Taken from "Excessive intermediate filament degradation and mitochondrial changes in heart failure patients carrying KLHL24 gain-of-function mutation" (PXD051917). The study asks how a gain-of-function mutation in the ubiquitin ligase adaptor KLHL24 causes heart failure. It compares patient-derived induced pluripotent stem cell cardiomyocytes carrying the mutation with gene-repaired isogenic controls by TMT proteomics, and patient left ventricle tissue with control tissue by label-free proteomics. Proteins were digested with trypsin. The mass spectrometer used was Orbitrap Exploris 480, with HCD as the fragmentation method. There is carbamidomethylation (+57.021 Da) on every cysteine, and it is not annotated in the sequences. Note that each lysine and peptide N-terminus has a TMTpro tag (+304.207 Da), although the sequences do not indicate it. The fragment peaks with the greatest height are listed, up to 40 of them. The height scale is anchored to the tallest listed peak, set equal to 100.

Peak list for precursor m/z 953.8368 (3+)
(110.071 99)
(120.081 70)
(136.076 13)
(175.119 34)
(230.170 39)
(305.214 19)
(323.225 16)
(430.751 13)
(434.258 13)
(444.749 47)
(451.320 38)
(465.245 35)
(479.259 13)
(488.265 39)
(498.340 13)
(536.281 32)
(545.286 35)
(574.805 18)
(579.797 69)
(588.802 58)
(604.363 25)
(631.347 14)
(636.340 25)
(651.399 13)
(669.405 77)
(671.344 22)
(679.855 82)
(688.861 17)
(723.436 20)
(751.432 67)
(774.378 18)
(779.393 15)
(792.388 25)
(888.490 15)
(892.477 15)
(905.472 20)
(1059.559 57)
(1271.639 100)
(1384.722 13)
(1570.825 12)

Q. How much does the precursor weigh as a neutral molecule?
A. Taking the proton mass 1.00728 off the m/z and then multiplying by 3 gives 2858.489 Da.

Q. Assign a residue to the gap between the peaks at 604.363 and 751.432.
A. The step is 147.069; phenylalanine (F) has residue mass 147.068 and matches it.

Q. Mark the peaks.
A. y1 175.119 | y4 498.340 | y6 669.405 | y10 1059.559 | y12 1271.639 | y13 1384.722 | y15 1570.825 | b1 434.258 | b3 604.363 | b4 751.432 | b5 888.490 | b5++ 444.749 | b6++ 488.265 | b7++ 545.286 | b8++ 588.802 | b10++ 688.861 | b6-H2O++ 479.259 | b7-H2O++ 536.281 | b8-H2O++ 579.797 | b9-H2O++ 636.340 | b10-H2O++ 679.855 | a4 723.436 | immonium H 110.071 | immonium F 120.081 | intact tag 305.214

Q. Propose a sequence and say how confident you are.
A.
#1 ELGFHSNSISVIPDGAFDGNPLLR, 99%

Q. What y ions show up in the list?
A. y1, y4, y6, y10, y12, y13 and y15.